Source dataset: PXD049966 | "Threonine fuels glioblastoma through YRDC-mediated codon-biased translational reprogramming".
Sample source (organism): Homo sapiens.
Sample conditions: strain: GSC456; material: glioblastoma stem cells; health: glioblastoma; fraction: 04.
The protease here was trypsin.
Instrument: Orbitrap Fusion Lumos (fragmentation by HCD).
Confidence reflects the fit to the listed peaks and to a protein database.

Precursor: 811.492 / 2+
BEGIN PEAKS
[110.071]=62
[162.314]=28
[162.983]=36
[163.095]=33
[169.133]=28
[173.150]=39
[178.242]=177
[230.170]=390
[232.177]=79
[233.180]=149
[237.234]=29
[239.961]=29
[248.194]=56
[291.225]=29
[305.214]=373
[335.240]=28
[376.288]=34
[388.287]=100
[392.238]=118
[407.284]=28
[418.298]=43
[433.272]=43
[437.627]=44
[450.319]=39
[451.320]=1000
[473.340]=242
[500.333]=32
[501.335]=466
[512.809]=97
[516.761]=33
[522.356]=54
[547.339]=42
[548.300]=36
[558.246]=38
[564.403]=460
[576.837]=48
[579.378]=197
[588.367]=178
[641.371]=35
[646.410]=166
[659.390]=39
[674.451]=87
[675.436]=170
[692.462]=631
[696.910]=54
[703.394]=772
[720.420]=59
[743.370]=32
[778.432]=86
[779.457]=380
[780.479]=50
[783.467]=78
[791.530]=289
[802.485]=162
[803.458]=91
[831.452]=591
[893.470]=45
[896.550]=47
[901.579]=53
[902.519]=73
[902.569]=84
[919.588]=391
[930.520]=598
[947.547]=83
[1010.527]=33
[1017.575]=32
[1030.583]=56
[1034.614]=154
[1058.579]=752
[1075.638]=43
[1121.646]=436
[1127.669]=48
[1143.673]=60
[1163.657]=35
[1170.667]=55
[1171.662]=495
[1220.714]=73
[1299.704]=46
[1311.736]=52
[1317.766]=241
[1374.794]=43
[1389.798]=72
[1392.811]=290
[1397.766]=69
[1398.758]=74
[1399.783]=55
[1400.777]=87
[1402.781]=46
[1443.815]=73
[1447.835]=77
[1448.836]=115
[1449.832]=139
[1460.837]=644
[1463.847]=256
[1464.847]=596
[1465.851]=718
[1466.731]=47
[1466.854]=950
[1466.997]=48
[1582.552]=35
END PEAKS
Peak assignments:
| m/z | ion |
|---|---|
| 451.320 | y(1) +K(tmtpro) |
| 564.403 | y(2) +I |
| 692.462 | y(3) +Q |
| 791.530 | y(4) +V |
| 919.588 | y(5) +Q |
| 1034.614 | y(6) +D |
| 1121.646 | y(7) +S |
| 1220.714 | y(8) +V |
| 501.335 | b(2) +(tmtpro)-PV |
| 588.367 | b(3) +S |
| 703.394 | b(4) +D |
| 831.452 | b(5) +Q |
| 930.520 | b(6) +V |
| 1058.579 | b(7) +Q |
| 1171.662 | b(8) +I |
| 674.451 | y(3)-H2O |
| 675.436 | y(3)-NH3 |
| 902.569 | y(5)-NH3 |
| 473.340 | a(2) |
| 803.458 | a(5) |
| 1030.583 | a(7) |
| 1143.673 | a(8) |
| 802.485 | precursor-H2O 2+ |
| 305.214 | intact tag |
Call: (tmtpro)-PVSDQVQIK(tmtpro)
Estimated probability: 99%
Other possibilities: none found
Chemical formula: C60[13C]14H126N14[15N]4O21 | Calculated mass: 1620.9696 Da | Cleavages seen: 8 of 8 | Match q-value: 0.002 | Source protein: PAT complex subunit CCDC47 (CCDC47, Q96A33) | Location: 240-248